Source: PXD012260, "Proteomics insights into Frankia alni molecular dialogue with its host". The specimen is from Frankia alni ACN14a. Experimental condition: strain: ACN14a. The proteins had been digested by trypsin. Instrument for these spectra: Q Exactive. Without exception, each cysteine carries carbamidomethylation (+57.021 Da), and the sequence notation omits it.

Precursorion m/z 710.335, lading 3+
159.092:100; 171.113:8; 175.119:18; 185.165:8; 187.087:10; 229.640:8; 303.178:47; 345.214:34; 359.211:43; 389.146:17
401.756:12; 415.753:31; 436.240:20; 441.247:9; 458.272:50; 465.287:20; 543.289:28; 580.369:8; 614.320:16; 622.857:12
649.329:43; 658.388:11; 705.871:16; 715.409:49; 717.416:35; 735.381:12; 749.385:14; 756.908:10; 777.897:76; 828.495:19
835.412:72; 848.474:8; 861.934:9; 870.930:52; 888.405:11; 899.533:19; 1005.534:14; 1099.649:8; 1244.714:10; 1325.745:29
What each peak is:
y1	175.12
y3	303.18
y8^2	436.24
y10^2	543.29
y12^2	649.33
y13^2	705.87
y14^2	749.39
y15^2	777.90
y16^2	835.41
y17^2	870.93
b3	389.15
imm W	159.09
Candidates: {"SDWADGSLPDVDRPLSDAGR": 0.99}
PTMs: none | Molecular formula: C89H137N27O34 | Calculated monoisotopic mass: 2127.9821 Da | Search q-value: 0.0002 | Order not fixed by the main ion series: S1-W3, P9-D10, V11-D12, R13-D17, A18-G19